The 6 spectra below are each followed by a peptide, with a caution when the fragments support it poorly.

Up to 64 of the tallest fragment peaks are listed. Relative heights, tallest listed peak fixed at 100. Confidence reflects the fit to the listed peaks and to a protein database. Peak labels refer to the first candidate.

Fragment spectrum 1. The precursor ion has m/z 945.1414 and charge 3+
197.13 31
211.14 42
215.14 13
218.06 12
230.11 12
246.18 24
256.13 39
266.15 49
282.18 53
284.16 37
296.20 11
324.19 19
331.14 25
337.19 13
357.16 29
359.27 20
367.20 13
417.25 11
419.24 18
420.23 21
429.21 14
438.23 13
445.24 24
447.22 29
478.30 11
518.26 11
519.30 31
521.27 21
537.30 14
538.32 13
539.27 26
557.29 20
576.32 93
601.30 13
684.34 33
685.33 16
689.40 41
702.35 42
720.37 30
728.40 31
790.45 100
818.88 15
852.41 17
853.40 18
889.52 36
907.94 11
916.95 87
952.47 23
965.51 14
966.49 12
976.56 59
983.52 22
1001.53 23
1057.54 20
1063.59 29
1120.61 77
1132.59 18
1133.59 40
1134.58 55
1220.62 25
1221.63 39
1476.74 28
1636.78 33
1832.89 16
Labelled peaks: 246.18 y(2)+, 359.27 y(3)+, 519.30 y(4)+, 576.32 y(5)+, 689.40 y(6)+, 790.45 y(7)+, 889.52 y(8)+, 976.56 y(9)+, 1063.59 y(10)+, 1120.61 y(11)+, 1476.74 y(15)+, 1636.78 y(16)+, 818.88 y(16)++, 1832.89 y(18)+, 916.95 y(18)++, 952.47 y(19)++, 1057.54 y(21)++, 557.29 b(6)+, 720.37 b(7)+, 1001.53 b(10)+, 907.94 y(18)-H2O++, 256.13 b(3)-H2O+, 702.35 b(7)-H2O+, 983.52 b(10)-H2O+, 197.13 int. PV, 211.14 int. PL, 215.14 int. TL, 218.06 int. C[Carbamidomethyl]G, 266.15 int. PSV-H2O, 282.18 int. PLA, 284.16 int. PSV, 331.14 int. LGC[Carbamidomethyl], 357.16 int. PVC[Carbamidomethyl], 445.24 int. YPLA, 447.22 int. PSVY, 478.30 int. PLAPV
Possible identities: {"TTAPSVYPLAPVC[Carbamidomethyl]GD[Dehydrated]TTGSSVTLGC[Carbamidomethyl]LVK": "tentative, 40%", "TTAPSVYPLAPVC[Carbamidomethyl]GDT[Dehydrated]TGSSVTLGC[Carbamidomethyl]LVK": "doubtful, 25%", "TTAPSVYPLAPVC[Carbamidomethyl]GDTT[Dehydrated]GSSVTLGC[Carbamidomethyl]LVK": "doubtful, 20%"}
The peaks do not settle the modification site.

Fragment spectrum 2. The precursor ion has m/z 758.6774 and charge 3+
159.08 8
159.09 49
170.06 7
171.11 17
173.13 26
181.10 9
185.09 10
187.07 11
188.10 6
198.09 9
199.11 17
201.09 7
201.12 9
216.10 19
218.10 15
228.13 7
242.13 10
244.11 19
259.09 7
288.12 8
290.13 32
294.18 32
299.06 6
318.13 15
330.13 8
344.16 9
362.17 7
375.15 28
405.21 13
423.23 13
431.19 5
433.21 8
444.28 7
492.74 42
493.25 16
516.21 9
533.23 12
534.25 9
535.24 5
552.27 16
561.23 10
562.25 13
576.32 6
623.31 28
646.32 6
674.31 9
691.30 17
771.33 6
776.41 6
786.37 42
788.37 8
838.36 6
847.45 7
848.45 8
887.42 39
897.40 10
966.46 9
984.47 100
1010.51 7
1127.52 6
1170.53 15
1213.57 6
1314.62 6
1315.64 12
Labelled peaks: nothing assigned
Possible identities: no confident match

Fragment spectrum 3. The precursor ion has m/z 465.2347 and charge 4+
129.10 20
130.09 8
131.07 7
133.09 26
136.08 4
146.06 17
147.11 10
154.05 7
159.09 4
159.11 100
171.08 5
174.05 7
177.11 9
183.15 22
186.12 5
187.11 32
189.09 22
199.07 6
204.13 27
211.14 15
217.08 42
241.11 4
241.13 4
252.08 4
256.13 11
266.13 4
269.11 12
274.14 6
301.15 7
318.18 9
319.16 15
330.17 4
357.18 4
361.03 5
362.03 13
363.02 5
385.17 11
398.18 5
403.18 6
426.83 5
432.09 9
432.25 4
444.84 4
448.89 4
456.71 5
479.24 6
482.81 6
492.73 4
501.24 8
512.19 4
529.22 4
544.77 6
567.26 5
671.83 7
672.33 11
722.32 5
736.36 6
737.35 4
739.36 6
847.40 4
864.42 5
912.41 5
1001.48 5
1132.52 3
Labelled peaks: 147.11 y(1)+, 204.13 y(2)+, 318.18 y(3)+, 736.36 y(6)+, 864.42 y(7)+, 1001.48 y(8)+, 501.24 y(8)++, 1132.52 y(9)+, 671.83 y(11)++, 187.11 b(2)+, 274.14 b(3)+, 403.18 b(4)+, 129.10 y(1)-H2O+, 130.09 y(1)-NH3+, 186.12 y(2)-H2O+, 301.15 y(3)-NH3+, 847.40 y(7)-NH3+, 492.73 y(8)-NH3++, 256.13 b(3)-H2O+, 385.17 b(4)-H2O+, 159.11 a(2)+, 183.15 int. LP-CO, 189.09 int. SE-CO, 199.07 int. SE-H2O, 211.14 int. LP, 217.08 int. SE, 241.11 int. MH-CO, 266.13 int. HQ, 269.11 int. MH, 330.17 int. SEL, 479.24 int. PIMH, 512.19 int. MHQD, 722.32 int. PIMHQD, 159.09 imm W, 672.33 y(11)++ 13C
Possible identities: {"SVSELPIMHQDW[Trp->Kynurenin]LNGK": "fairly confident, 85%"}

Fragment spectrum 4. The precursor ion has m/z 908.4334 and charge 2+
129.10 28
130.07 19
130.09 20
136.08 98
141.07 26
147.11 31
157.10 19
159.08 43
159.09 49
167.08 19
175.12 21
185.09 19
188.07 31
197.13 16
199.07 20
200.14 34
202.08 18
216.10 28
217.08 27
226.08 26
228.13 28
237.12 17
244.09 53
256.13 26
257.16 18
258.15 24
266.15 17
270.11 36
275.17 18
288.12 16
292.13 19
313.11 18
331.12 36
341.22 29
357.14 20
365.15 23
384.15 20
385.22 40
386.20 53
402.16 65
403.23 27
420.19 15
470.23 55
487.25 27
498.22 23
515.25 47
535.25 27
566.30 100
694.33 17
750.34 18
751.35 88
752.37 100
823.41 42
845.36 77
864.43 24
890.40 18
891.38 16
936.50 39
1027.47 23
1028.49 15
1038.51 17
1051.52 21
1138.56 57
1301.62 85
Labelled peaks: 147.11 y(1)+, 275.17 y(2)+, 403.23 y(3)+, 566.30 y(4)+, 752.37 y(5)+, 823.41 y(6)+, 936.50 y(7)+, 1051.52 y(8)+, 1138.56 y(9)+, 1301.62 y(10)+, 159.08 b(2)+, 288.12 b(3)+, 402.16 b(4)+, 515.25 b(5)+, 129.10 y(1)-H2O+, 130.09 y(1)-NH3+, 257.16 y(2)-H2O+, 258.15 y(2)-NH3+, 385.22 y(3)-H2O+, 386.20 y(3)-NH3+, 141.07 b(2)-H2O+, 270.11 b(3)-H2O+, 384.15 b(4)-H2O+, 498.22 b(5)-NH3+, 487.25 a(5)+, 199.07 int. SE-H2O, 200.14 int. NI-CO, 216.10 int. EN-CO, 217.08 int. SE, 226.08 int. EN-H2O, 228.13 int. NI, 244.09 int. EN, 292.13 int. YQ, 313.11 int. SEN-H2O, 331.12 int. SEN, 420.19 int. YQQ, 136.08 imm Y, 159.09 imm W
Possible identities: {"ASENIYSN[Deamidated]LAWYQQK": "confident, 99%"}

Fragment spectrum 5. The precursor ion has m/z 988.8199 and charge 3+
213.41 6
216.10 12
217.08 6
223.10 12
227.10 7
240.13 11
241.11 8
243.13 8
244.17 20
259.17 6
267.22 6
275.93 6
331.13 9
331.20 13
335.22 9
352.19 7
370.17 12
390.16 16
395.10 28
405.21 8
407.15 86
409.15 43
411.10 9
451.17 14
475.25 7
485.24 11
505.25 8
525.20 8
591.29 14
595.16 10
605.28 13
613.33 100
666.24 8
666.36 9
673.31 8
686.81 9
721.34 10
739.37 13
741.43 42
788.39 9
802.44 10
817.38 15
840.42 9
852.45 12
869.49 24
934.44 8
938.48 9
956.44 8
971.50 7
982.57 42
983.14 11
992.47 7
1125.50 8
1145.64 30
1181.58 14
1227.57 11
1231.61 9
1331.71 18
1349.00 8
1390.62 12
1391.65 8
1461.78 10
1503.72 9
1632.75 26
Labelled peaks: 244.17 y(2)+, 331.20 y(3)+, 613.33 y(6)+, 741.43 y(7)+, 869.49 y(8)+, 982.57 y(9)+, 1145.64 y(10)+, 1331.71 y(11)+, 666.36 y(11)++, 1231.61 y(21)++, 390.16 b(4)+, 956.44 b(9)+, 817.38 b(15)++, 852.45 y(8)-NH3+, 485.24 b(5)-H2O+, 983.14 precursor-NH3+++, 370.17 int. PGQS
Possible identities: {"SSQSIVH[Oxidation]SNGNTYLEWYLQKPGQSPK": "doubtful, 25%"}

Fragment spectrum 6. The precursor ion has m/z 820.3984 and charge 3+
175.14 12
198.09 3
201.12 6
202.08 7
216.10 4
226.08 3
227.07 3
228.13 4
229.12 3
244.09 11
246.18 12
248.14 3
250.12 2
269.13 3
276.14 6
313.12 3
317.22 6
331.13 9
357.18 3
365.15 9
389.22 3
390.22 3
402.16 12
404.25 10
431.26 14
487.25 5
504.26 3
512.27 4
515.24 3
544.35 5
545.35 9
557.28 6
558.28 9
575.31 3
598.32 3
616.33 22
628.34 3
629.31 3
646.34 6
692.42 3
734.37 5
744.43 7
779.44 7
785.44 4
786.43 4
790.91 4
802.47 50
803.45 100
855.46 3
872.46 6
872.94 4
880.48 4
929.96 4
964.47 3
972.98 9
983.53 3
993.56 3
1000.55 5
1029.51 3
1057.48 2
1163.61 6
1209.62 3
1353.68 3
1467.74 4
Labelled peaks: 246.18 y(2)+, 404.25 y(4)+, 616.33 y(6)+, 744.43 y(7)+, 1000.55 y(9)+, 1163.61 y(10)+, 1353.68 y(11)+, 1467.74 y(12)+, 734.37 y(12)++, 790.91 y(13)++, 972.98 y(16)++, 1029.51 y(17)++, 402.16 b(4)+, 515.24 b(5)+, 598.32 y(6)-H2O+, 855.46 y(8)-NH3+, 983.53 y(9)-NH3+, 964.47 y(16)-NH3++, 269.13 b(3)-H2O+, 313.12 int. SQD-H2O, 331.13 int. SQD, 357.18 int. QDI, 365.15 int. SNY
Possible identities: {"ASQDISNYLNW[Trp->Kynurenin]YQQKPDGTVK": "fairly confident, 90%"}

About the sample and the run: The protease used was trypsin. For these measurements the instrument was Q Exactive HF and fragmentation was done by HCD.